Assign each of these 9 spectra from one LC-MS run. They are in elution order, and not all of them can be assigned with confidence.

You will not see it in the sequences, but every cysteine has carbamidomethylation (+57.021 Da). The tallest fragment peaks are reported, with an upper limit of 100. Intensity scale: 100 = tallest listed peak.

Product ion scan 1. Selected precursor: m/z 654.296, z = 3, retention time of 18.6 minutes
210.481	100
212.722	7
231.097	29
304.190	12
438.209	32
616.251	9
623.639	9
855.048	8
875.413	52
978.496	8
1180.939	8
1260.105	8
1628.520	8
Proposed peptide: TEEQQGPNTTPNEETASK, 0.60
Annotated peaks: {"875.41": "y8", "438.21": "y8(2+)", "231.10": "b2 +TE", "616.25": "b5 +EQQ"}

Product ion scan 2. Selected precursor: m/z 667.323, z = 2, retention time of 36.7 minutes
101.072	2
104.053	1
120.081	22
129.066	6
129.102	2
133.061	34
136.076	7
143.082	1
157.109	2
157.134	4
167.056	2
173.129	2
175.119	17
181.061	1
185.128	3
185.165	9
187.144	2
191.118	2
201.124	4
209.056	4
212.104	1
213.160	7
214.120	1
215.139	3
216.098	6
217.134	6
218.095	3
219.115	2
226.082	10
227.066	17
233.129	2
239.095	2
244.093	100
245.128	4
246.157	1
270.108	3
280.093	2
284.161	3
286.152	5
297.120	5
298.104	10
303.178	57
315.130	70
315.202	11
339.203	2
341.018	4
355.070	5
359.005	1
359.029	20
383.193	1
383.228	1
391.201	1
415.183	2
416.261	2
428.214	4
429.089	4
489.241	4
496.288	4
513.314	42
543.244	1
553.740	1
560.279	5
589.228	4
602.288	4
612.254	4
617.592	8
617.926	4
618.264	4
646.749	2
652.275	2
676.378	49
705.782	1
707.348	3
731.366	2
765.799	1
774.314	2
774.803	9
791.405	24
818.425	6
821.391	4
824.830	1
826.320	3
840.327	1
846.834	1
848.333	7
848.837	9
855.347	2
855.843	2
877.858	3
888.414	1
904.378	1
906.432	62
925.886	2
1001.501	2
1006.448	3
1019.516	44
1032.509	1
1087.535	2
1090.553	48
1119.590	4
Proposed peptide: DQALDDYPIQR, 0.99
Annotated peaks: {"175.12": "y1 +R", "303.18": "y2 +Q", "416.26": "y3 +I", "513.31": "y4 +P", "676.38": "y5 +Y", "791.41": "y6 +D", "906.43": "y7 +D", "1019.52": "y8 +L", "1090.55": "y9 +A", "244.09": "b2 +DQ", "315.13": "b3 +A", "428.21": "b4 +L", "543.24": "b5 +D", "157.11": "y1-18", "286.15": "y2-17", "496.29": "y4-17", "888.41": "y7-18", "1001.50": "y8-18", "226.08": "b2-18", "227.07": "b2-17", "297.12": "b3-18", "298.10": "b3-17", "216.10": "a2", "157.13": "internal AL-28", "185.13": "internal AL", "339.20": "internal PIQ", "415.18": "internal ALDD", "101.07": "immonium Q", "136.08": "immonium Y"}

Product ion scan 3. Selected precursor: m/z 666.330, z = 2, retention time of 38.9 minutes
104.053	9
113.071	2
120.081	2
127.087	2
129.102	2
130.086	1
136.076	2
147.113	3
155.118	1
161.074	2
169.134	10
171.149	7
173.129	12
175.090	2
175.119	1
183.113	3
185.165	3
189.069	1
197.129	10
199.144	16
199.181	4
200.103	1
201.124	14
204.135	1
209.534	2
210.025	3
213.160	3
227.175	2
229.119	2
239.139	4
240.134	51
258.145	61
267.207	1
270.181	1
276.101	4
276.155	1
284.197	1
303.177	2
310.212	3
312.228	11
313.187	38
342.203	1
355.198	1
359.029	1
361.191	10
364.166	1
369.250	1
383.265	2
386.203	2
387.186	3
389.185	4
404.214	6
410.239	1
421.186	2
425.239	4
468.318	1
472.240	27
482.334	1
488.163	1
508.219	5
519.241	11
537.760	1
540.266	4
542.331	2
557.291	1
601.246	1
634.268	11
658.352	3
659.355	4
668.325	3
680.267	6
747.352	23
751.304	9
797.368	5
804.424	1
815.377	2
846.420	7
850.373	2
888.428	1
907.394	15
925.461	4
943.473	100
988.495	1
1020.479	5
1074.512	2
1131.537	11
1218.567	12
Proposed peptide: ISGMPVLDDQEK, 0.99
Annotated peaks: {"147.11": "y1 +K", "276.16": "y2 +E", "404.21": "y3 +Q", "519.24": "y4 +D", "634.27": "y5 +D", "747.35": "y6 +L", "846.42": "y7 +V", "943.47": "y8 +P", "472.24": "y8(2+)", "1074.51": "y9 +M", "537.76": "y9(2+)", "1131.54": "y10 +G", "1218.57": "y11 +S", "201.12": "b2 +IS", "258.15": "b3 +G", "389.19": "b4 +M", "129.10": "y1-18", "130.09": "y1-17", "386.20": "y3-18", "387.19": "y3-17", "925.46": "y8-18", "183.11": "b2-18", "240.13": "b3-18", "173.13": "a2", "361.19": "a4", "161.07": "internal GM-28", "169.13": "internal PV-28", "185.17": "internal VL-28", "189.07": "internal GM", "197.13": "internal PV", "213.16": "internal VL", "229.12": "internal LD", "276.10": "internal SGM", "310.21": "internal PVL", "425.24": "internal PVLD", "488.16": "internal DDQE", "540.27": "internal PVLDD", "668.33": "internal PVLDDQ", "104.05": "immonium M"}

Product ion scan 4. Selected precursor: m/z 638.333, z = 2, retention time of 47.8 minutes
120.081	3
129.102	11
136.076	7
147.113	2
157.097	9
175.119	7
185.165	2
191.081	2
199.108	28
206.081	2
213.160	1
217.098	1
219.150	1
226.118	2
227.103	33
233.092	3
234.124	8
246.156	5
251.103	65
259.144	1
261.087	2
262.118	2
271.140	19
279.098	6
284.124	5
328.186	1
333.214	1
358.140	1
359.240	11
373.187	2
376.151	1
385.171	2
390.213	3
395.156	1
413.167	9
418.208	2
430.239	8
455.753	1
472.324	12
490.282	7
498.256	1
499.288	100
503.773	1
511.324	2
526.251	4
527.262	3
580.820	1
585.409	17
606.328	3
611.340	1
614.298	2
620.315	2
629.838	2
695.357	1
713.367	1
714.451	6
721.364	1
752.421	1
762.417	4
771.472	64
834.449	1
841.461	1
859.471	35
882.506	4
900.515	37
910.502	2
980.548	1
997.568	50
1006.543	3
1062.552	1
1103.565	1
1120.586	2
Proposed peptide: DYPEGELILAR, 0.99
Annotated peaks: {"175.12": "y1 +R", "246.16": "y2 +A", "359.24": "y3 +L", "472.32": "y4 +I", "585.41": "y5 +L", "714.45": "y6 +E", "771.47": "y7 +G", "900.52": "y8 +E", "997.57": "y9 +P", "499.29": "y9(2+)", "580.82": "y10(2+) +Y", "279.10": "b2 +DY", "376.15": "b3 +P", "882.51": "y8-18", "980.55": "y9-17", "490.28": "y9-18(2+)", "261.09": "b2-18", "358.14": "b3-18", "251.10": "a2", "199.11": "internal PE-28", "227.10": "internal PE", "284.12": "internal PEG", "413.17": "internal PEGE", "526.25": "internal PEGEL", "136.08": "immonium Y"}

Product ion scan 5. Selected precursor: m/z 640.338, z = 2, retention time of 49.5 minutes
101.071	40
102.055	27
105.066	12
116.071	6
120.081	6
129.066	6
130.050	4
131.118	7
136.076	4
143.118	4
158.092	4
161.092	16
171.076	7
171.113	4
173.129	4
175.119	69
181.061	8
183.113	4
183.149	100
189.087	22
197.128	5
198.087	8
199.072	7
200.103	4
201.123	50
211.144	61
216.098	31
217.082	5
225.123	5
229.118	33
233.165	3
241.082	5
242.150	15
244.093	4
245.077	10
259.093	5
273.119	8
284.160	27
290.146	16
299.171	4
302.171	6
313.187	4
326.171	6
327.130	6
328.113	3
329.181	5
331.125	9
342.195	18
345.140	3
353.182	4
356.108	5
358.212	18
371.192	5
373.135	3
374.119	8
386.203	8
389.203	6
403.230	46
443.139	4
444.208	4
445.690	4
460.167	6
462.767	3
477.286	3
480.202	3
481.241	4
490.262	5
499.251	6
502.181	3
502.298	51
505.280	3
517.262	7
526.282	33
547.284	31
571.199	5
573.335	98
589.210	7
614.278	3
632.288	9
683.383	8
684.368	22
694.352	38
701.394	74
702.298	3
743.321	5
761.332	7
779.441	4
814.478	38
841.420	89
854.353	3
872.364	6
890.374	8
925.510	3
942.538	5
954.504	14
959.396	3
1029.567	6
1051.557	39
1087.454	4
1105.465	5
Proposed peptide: VEPIFFGSVER, 0.99
Annotated peaks: {"175.12": "y1 +R", "403.23": "y3 +VE", "490.26": "y4 +S", "547.28": "y5 +G", "694.35": "y6 +F", "841.42": "y7 +F", "954.50": "y8 +I", "1051.56": "y9 +P", "526.28": "y9(2+)", "229.12": "b2 +VE", "326.17": "b3 +P", "158.09": "y1-17", "386.20": "y3-17", "201.12": "a2", "358.21": "internal PIF", "505.28": "internal PIFF", "102.06": "immonium E", "120.08": "immonium F"}

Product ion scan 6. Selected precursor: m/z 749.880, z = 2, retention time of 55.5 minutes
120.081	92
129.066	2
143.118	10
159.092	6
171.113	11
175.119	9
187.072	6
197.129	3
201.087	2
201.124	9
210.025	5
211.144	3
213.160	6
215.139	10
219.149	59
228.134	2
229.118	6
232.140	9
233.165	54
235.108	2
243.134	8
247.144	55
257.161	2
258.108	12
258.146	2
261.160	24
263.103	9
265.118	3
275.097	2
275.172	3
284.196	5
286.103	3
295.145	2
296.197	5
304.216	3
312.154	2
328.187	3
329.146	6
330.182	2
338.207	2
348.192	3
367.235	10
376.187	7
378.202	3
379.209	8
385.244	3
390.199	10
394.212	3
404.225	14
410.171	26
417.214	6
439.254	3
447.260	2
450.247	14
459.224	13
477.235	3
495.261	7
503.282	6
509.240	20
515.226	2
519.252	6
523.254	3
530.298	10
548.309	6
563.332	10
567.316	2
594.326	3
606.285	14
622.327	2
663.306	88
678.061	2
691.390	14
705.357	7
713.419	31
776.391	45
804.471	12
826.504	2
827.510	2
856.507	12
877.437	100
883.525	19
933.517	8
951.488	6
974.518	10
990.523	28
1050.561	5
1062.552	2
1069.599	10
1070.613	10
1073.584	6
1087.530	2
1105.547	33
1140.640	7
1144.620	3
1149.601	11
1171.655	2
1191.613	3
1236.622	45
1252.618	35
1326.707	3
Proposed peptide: VFFDITIGSDTAGR, 0.99
Annotated peaks: {"175.12": "y1 +R", "232.14": "y2 +G", "404.23": "y4 +TA", "519.25": "y5 +D", "606.29": "y6 +S", "663.31": "y7 +G", "776.39": "y8 +I", "877.44": "y9 +T", "990.52": "y10 +I", "1105.55": "y11 +D", "1252.62": "y12 +F", "247.14": "b2 +VF", "394.21": "b3 +F", "509.24": "b4 +D", "622.33": "b5 +I", "1087.53": "y11-18", "705.36": "b6-18", "219.15": "a2", "594.33": "a5", "129.07": "internal AG", "143.12": "internal IG-28", "171.11": "internal IG", "197.13": "internal IT-18", "201.12": "internal DI-28", "215.14": "internal IT", "229.12": "internal DI", "235.11": "internal FD-28", "258.15": "internal IGS", "263.10": "internal FD", "295.15": "internal FF", "376.19": "internal FDI", "385.24": "internal ITIG", "410.17": "internal FFD", "477.24": "internal FDIT", "523.25": "internal FFDI", "120.08": "immonium F"}

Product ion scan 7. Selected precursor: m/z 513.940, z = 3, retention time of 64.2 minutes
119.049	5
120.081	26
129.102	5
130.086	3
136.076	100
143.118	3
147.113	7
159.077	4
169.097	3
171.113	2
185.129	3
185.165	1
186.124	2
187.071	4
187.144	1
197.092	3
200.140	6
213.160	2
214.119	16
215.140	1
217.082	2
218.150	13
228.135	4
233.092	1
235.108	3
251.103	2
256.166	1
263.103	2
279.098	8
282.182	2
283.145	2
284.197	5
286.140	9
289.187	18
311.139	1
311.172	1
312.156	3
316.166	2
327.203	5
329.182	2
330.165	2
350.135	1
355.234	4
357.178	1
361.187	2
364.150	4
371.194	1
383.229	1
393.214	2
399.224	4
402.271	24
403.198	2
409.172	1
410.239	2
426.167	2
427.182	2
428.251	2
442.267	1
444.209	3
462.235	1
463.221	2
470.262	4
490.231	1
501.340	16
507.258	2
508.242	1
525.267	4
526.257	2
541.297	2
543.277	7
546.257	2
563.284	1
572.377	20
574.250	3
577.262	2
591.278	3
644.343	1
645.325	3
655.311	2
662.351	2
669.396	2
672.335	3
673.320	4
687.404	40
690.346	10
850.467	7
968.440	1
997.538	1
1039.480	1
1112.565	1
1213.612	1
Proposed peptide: VNLTDFYDAVLAAK, 0.99
Annotated peaks: {"147.11": "y1 +K", "218.15": "y2 +A", "289.19": "y3 +A", "402.27": "y4 +L", "501.34": "y5 +V", "572.38": "y6 +A", "687.40": "y7 +D", "850.47": "y8 +Y", "997.54": "y9 +F", "1112.57": "y10 +D", "1213.61": "y11 +T", "214.12": "b2 +VN", "327.20": "b3 +L", "428.25": "b4 +T", "543.28": "b5 +D", "690.35": "b6 +F", "968.44": "b8 +YD", "1039.48": "b9 +A", "129.10": "y1-18", "130.09": "y1-17", "200.14": "y2-18", "669.40": "y7-18", "197.09": "b2-17", "410.24": "b4-18", "525.27": "b5-18", "672.34": "b6-18", "673.32": "b6-17", "186.12": "a2", "662.35": "a6", "143.12": "internal AV-28", "159.08": "internal DA-28", "171.11": "internal AV", "185.13": "internal LA", "185.17": "internal VL-28", "187.07": "internal DA", "187.14": "internal LT-28", "213.16": "internal VL", "215.14": "internal LT", "217.08": "internal TD", "228.14": "internal NL", "235.11": "internal DF-28", "251.10": "internal YD-28", "256.17": "internal LAA", "263.10": "internal DF", "279.10": "internal YD", "283.15": "internal FY-28", "284.20": "internal AVL", "286.14": "internal DAV", "311.14": "internal FY", "311.17": "internal NLT-18", "312.16": "internal LTD-18", "329.18": "internal NLT", "330.17": "internal LTD", "350.14": "internal YDA", "355.23": "internal AVLA", "364.15": "internal TDF", "399.22": "internal DAVL", "426.17": "internal DFY", "444.21": "internal NLTD", "120.08": "immonium F", "136.08": "immonium Y"}

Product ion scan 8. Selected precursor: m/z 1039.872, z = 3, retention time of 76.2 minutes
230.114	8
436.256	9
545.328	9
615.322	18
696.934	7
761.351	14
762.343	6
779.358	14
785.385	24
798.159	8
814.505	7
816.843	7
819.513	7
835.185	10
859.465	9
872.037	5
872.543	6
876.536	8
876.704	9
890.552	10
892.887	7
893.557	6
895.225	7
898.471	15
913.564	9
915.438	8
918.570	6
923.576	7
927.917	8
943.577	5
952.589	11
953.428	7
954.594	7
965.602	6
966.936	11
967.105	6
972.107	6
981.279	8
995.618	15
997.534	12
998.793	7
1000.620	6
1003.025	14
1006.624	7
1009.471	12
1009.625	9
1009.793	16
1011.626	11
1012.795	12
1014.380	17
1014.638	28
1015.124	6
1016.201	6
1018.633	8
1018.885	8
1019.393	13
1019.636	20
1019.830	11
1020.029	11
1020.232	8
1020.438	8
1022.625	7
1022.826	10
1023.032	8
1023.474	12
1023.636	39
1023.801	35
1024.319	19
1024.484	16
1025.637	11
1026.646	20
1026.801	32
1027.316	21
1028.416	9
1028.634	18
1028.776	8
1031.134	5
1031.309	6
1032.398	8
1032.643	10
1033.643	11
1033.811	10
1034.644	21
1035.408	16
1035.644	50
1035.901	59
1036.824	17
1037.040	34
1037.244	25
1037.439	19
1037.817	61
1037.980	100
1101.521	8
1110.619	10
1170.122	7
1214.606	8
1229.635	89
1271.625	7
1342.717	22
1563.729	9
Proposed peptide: TQTFAETPPGAIGYELVLPCLWQGLVEK, 0.90
Annotated peaks: {"545.33": "y5", "859.47": "y7 +WQ", "1229.64": "y10 +PCL", "615.32": "y10(2+)", "1342.72": "y11 +L", "1170.12": "y21(2+)", "230.11": "b2 +TQ", "779.36": "b7", "1101.52": "b11", "1214.61": "b12 +I", "1271.63": "b13 +G", "1563.73": "b15 +YE", "761.35": "b7-18"}

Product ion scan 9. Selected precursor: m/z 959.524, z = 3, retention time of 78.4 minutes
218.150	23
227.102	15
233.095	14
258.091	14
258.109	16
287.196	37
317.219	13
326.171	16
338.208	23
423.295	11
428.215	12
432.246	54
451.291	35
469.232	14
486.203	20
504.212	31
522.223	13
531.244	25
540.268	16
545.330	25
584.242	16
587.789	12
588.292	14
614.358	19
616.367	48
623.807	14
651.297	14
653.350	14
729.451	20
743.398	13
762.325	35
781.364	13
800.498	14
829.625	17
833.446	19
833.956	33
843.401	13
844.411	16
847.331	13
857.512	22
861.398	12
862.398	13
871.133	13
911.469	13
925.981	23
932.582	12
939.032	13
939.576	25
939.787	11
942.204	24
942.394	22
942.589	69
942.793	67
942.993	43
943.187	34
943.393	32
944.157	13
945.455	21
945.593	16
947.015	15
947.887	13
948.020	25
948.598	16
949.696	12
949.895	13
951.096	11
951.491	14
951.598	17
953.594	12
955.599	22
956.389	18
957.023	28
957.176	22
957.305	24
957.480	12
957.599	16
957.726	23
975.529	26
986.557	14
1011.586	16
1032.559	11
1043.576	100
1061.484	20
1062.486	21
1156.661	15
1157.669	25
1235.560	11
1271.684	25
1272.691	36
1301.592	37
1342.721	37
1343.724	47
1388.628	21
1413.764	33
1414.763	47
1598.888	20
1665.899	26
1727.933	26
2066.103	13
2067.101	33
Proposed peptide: [Gln->pyro-Glu]-QILLYEALGGAVPTFAHTPLILNQEGK, 0.90
Annotated peaks: {"1011.59": "y9", "1665.90": "y15", "833.45": "y15(2+)", "947.02": "y18(2+) +GAV", "975.53": "y19(2+) +G", "338.21": "b3 +[Gln->pyro-Glu]-QIL", "451.29": "b4 +L", "614.36": "b5 +Y", "743.40": "b6 +E", "1272.69": "b24(2+)", "423.30": "a4"}

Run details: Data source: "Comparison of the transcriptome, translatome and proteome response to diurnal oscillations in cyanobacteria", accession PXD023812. Sample source (organism): Synechocystis sp. PCC 6803 substr. GT-I. The study asks why oscillating transcription under day-night cycles does not translate into oscillating protein levels in cyanobacteria. Synechocystis sp. PCC 6803 was grown in a turbidostat photobioreactor under an artificial sinusoidal day-night light regime and sampled at five diurnal time points in duplicate. The runs are the shotgun proteomics layer of a transcriptome, translatome and proteome comparison. Recorded for this sample: strain: PCC 6803 substrain GT-I; material: cells; medium: BG-11; setting: turbidostat photobioreactor, artificial day-night light regime, 7% CO2. Digestion protease: trypsin. Note that the data were acquired on Q Exactive HF with HCD fragmentation.